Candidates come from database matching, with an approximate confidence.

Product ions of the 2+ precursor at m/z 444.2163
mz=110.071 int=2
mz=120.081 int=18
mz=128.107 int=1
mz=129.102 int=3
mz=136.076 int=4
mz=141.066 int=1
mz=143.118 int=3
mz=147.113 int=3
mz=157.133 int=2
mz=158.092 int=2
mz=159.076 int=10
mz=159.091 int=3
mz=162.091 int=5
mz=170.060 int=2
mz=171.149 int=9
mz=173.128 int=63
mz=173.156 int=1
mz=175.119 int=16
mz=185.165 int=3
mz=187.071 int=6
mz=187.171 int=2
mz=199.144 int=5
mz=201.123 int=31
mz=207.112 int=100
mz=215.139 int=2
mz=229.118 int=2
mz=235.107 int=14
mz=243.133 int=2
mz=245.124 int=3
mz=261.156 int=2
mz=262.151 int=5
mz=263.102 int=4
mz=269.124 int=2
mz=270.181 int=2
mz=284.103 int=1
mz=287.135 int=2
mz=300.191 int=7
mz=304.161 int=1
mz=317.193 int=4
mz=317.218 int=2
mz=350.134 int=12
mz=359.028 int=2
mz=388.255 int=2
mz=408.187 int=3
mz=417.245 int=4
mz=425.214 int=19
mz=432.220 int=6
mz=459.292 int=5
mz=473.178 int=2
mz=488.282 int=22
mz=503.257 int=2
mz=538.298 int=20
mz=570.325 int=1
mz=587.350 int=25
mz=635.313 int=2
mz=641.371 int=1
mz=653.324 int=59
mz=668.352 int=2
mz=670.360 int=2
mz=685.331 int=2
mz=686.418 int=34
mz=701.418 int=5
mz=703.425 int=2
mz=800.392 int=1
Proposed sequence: SFDIYSR (0.80)
Peaks accounted for: y1 +R (175.119), y2 +S (262.151), y3 +Y (425.214), y4 +I (538.298), y5 +D (653.324), y6 +F (800.392), b2 +SF (235.107), b3 +D (350.134), y1-NH3 (158.092), y2-NH3 (245.124), y3-NH3 (408.187), y5-H2O (635.313), a2 (207.112), internal-DI (229.118), internal-FD (263.102), imm(F) (120.081), imm(Y) (136.076)
Probable second peptide in the scan: SIVVAIER, 2+, precursor 443.77. Ions: b2 (201.123), b3 (300.191), y2 (304.161), y3 (417.245), y4 (488.282), y5 (587.350), y6 (686.418)

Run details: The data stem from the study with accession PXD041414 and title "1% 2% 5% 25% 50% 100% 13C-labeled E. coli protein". The biological source of the sample is Escherichia coli. The sample: material: cells; medium: M9 minimal medium with glucose; extract: TCA-acetone protein extract, FASP tryptic digest; treatment: 13C-glucose labelling; dose: 5% 13C atom abundance. The digesting enzyme was trypsin. Fragmentation was carried out by HCD, with Orbitrap Fusion as the instrument.